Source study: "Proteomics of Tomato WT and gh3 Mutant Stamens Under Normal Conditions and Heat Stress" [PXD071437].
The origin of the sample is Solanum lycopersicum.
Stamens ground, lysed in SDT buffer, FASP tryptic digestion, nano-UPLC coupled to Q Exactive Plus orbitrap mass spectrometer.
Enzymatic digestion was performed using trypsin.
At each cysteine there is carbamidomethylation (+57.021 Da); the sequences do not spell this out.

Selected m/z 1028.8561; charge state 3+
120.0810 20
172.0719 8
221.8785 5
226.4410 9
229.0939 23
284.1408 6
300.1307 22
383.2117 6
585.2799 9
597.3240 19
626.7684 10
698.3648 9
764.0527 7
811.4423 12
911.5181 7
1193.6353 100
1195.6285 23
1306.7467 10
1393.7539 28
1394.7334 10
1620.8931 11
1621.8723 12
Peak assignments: 585.28: y5, 698.36: y6, 811.44: y7, 1193.64: y10, 597.32: y10 2+, 1306.75: y11, 1393.75: y12, 1620.89: y14, 172.07: b2, 229.09: b3, 300.13: b4, 284.14: y5-H2O 2+, 120.08: imm. F
Shortlist:
1) NGGAFTGEVSANM(+15.99)LVNLSIPWVILGHSER (0.90)
Modifications: oxidation on M13 | Molecular formula: C136H214N38O42S | Monoisotopic mass: 3083.5499 Da | Precursor error: -1.1 ppm | Explained intensity: 76% | Bond coverage: 10 of 28 | Source protein: Triosephosphate isomerase, cytosolic (LOC101260332, A0A3Q7FZI5) | Protein positions: 71-99 | Organism: Solanum lycopersicum | Observed mass: 3083.546 Da | Order not fixed by the main ion series: N1-G2, F5-V15, N16-L17, P20-V22, G25-R29